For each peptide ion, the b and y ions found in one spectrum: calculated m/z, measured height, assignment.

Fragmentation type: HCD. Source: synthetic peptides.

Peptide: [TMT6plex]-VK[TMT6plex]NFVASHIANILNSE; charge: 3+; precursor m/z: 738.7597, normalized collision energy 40
- 148.0604 | 0.05 (y1)
- 235.0925 | 0.09 (y2)
- 329.2386 | 0.02 (b1)
- 343.7519 | 0.01 (b2 2+)
- 349.1354 | 0.01 (y3)
- 400.7733 | 0.03 (b3 2+)
- 474.3076 | 0.11 (b4 2+)
- 523.8418 | 0.17 (b5 2+)
- 559.3604 | 0.37 (b6 2+)
- 602.8763 | 1.00 (b7 2+)
- 671.4058 | 0.52 (b8 2+)
- 686.4965 | 0.01 (b2)
- 727.9478 | 0.08 (b9 2+)
- 763.4664 | 0.07 (b10 2+)
- 800.5394 | 0.01 (b3)
- 820.4879 | 0.08 (b11 2+)
- 877.0299 | 0.01 (b12 2+)
- 947.6078 | 0.01 (b4)
- 1046.6763 | 0.03 (b5)
- 1117.7134 | 0.03 (b6)
- 1204.7454 | 0.06 (b7)

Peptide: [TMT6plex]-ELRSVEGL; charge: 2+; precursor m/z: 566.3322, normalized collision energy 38
- 132.1019 | 0.45 (y1)
- 189.1234 | 0.54 (y2)
- 318.1660 | 0.06 (y3)
- 358.2186 | 0.30 (b4 2+)
- 359.2128 | 0.48 (b1)
- 407.7528 | 0.15 (b5 2+)
- 472.2741 | 1.00 (b6 2+)
- 500.7849 | 0.32 (b7 2+)
- 660.3675 | 0.21 (y6)
- 773.4516 | 0.70 (y7)
- 943.5410 | 0.05 (b6)

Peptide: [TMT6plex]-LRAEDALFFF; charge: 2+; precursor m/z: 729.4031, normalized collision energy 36
- 166.0863 | 0.17 (y1)
- 313.1547 | 0.36 (y2)
- 343.2543 | 0.03 (b1)
- 407.7346 | 0.95 (b5 2+)
- 443.2532 | 0.59 (b6 2+)
- 460.2231 | 0.01 (y3)
- 499.3554 | 0.02 (b2)
- 499.7953 | 1.00 (b7 2+)
- 570.3925 | 0.01 (b3)
- 573.3295 | 0.68 (b8 2+)
- 646.8636 | 0.11 (b9 2+)
- 699.4351 | 0.06 (b4)
- 814.4620 | 0.64 (b5)
- 885.4991 | 0.47 (b6)
- 998.5832 | 0.68 (b7)
- 1145.6516 | 0.36 (b8)
- 1292.7201 | 0.02 (b9)

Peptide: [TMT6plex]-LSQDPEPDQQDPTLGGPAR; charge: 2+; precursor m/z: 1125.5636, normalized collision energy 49
- 175.1190 | 0.41 (y1)
- 246.1561 | 0.02 (y2)
- 343.2088 | 0.09 (y3)
- 343.2543 | 0.57 (b1)
- 400.2303 | 0.11 (y4)
- 430.2863 | 0.39 (b2)
- 457.2518 | 0.16 (y5)
- 558.3448 | 0.16 (b3)
- 570.3358 | 0.11 (y6)
- 671.3835 | 0.03 (y7)
- 673.3718 | 0.52 (b4)
- 768.4363 | 1.00 (y8)
- 770.4246 | 0.03 (b5)
- 899.4672 | 0.08 (b6)
- 1111.5469 | 0.01 (b8)
- 1139.5803 | 0.01 (y11)
- 1351.6600 | 0.01 (y13)

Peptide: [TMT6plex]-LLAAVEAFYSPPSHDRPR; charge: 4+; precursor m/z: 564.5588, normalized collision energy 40
- 175.1190 | 0.05 (y1)
- 272.1717 | 0.13 (y2)
- 321.1703 | 0.02 (y8 3+)
- 340.6830 | 0.01 (y5 2+)
- 343.2543 | 0.13 (b1)
- 384.1990 | 0.02 (y6 2+)
- 428.2728 | 0.21 (y3)
- 432.7254 | 0.18 (y7 2+)
- 456.3383 | 0.21 (b2)
- 481.2518 | 0.42 (y8 2+)
- 524.7678 | 0.29 (y9 2+)
- 527.3754 | 0.50 (b3)
- 543.2997 | 0.02 (y4)
- 598.4125 | 1.00 (b4)
- 606.2994 | 0.23 (y10 2+)
- 679.8336 | 0.16 (y11 2+)
- 697.4810 | 0.40 (b5)
- 715.3522 | 0.12 (y12 2+)
- 767.3907 | 0.03 (y6)
- 779.8735 | 0.07 (y13 2+)
- 826.5236 | 0.26 (b6)
- 829.4077 | 0.01 (y14 2+)
- 864.4435 | 0.10 (y7)
- 897.5607 | 0.16 (b7)
- 961.4962 | 0.06 (y8)
- 1044.6292 | 0.02 (b8)
- 1048.5283 | 0.02 (y9)

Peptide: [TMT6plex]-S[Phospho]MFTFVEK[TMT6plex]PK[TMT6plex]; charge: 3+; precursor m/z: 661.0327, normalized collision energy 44
- 376.2757 | 0.39 (y1)
- 397.1686 | 0.10 (b1)
- 415.7968 | 0.10 (y3 2+)
- 473.3285 | 1.00 (y2)
- 480.3181 | 0.05 (y4 2+)
- 529.8524 | 0.06 (y5 2+)
- 603.3865 | 0.06 (y6 2+)
- 653.9104 | 0.05 (y7 2+)
- 727.4446 | 0.05 (y8 2+)
- 830.5864 | 0.04 (y3)
- 959.6290 | 0.06 (y4)
- 1058.6974 | 0.03 (y5)
- 1205.7659 | 0.03 (y6)

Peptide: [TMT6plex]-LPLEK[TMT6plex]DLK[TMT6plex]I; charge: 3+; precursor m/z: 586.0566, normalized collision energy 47
- 343.2543 | 1.00 (b1)
- 440.3070 | 0.08 (b2)
- 489.3598 | 0.38 (y2)
- 520.3494 | 0.02 (b5 2+)
- 537.8680 | 0.06 (y5 2+)
- 553.3911 | 0.06 (b3)
- 577.8629 | 0.16 (b6 2+)
- 602.4438 | 0.41 (y3)
- 634.4049 | 0.02 (b7 2+)
- 658.9313 | 0.04 (y7 2+)
- 682.4337 | 0.08 (b4)
- 707.4577 | 0.32 (y8 2+)
- 717.4708 | 0.15 (y4)

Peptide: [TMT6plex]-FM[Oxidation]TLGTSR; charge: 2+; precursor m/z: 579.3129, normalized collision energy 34
- 175.1190 | 1.00 (y1)
- 262.1510 | 0.14 (y2)
- 363.1987 | 0.05 (y3)
- 377.2386 | 0.56 (b1)
- 420.2201 | 0.14 (y4)
- 524.2740 | 0.09 (b2)
- 533.3042 | 0.54 (y5)
- 625.3217 | 0.21 (b3)
- 634.3519 | 0.23 (y6)
- 738.4058 | 0.17 (b4)
- 781.3873 | 0.09 (y7)
- 795.4272 | 0.13 (b5)
- 896.4749 | 0.13 (b6)
- 983.5070 | 0.08 (b7)

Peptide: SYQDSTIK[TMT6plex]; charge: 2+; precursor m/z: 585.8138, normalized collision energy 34
- 251.1026 | 0.19 (b2)
- 376.2757 | 1.00 (y1)
- 460.7661 | 0.02 (y6 2+)
- 489.3598 | 0.52 (y2)
- 494.1881 | 0.08 (b4)
- 590.4075 | 0.34 (y3)
- 677.4395 | 0.43 (y4)
- 792.4664 | 0.54 (y5)
- 920.5250 | 0.12 (y6)

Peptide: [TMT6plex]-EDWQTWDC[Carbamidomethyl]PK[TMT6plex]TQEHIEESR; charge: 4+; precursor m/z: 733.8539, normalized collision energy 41
- 175.1190 | 0.15 (y1)
- 262.1510 | 0.37 (y2)
- 317.1638 | 0.07 (y5 2+)
- 359.2128 | 0.13 (b1)
- 385.6932 | 0.07 (y6 2+)
- 391.1936 | 0.14 (y3)
- 450.2145 | 0.01 (y7 2+)
- 474.2397 | 1.00 (b2)
- 520.2361 | 0.25 (y4)
- 528.2844 | 0.03 (y11 3+)
- 581.6279 | 0.02 (y12 3+)
- 633.3203 | 0.29 (y5)
- 660.3190 | 0.36 (b3)
- 743.3966 | 0.03 (y10 2+)
- 770.3792 | 0.22 (y6)
- 788.3776 | 0.37 (b4)
- 791.9230 | 0.25 (y11 2+)
- 871.9383 | 0.17 (y12 2+)
- 889.4253 | 0.19 (b5)
- 899.4218 | 0.08 (y7)
- 902.9401 | 0.01 (b10 2+)
- 929.4518 | 0.11 (y13 2+)
- 1017.4932 | 0.02 (b12 2+)
- 1022.4914 | 0.04 (y14 2+)
- 1027.4803 | 0.03 (y8)
- 1073.0153 | 0.02 (y15 2+)
- 1128.5280 | 0.07 (y9)
- 1190.5316 | 0.05 (b7)

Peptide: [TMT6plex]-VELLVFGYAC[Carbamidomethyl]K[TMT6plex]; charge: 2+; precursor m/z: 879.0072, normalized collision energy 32
- 329.2386 | 0.42 (b1)
- 376.2757 | 0.44 (y1)
- 458.2812 | 0.60 (b2)
- 536.3064 | 0.29 (y2)
- 571.3653 | 0.69 (b3)
- 607.3435 | 0.31 (y3)
- 684.4493 | 0.93 (b4)
- 770.4068 | 0.21 (y4)
- 783.5178 | 0.80 (b5)
- 827.4283 | 0.67 (y5)
- 930.5862 | 0.33 (b6)
- 974.4967 | 1.00 (y6)
- 987.6076 | 0.22 (b7)
- 1073.5651 | 0.61 (y7)
- 1150.6710 | 0.14 (b8)
- 1186.6492 | 0.34 (y8)
- 1221.7081 | 0.07 (b9)
- 1299.7333 | 0.19 (y9)
- 1381.7388 | 0.08 (b10)
- 1428.7759 | 0.29 (y10)

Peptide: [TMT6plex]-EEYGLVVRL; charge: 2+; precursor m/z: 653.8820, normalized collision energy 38
- 132.1019 | 0.03 (y1)
- 288.2030 | 0.12 (y2)
- 359.2128 | 0.41 (b1)
- 387.2714 | 0.07 (y3)
- 486.3398 | 0.07 (y4)
- 488.2554 | 0.47 (b2)
- 588.3347 | 0.60 (b8 2+)
- 599.4239 | 0.05 (y5)
- 651.3187 | 0.17 (b3)
- 656.4454 | 0.18 (y6)
- 708.3402 | 0.67 (b4)
- 819.5087 | 0.31 (y7)
- 821.4243 | 1.00 (b5)
- 920.4927 | 0.67 (b6)
- 948.5513 | 0.24 (y8)
- 1019.5611 | 0.19 (b7)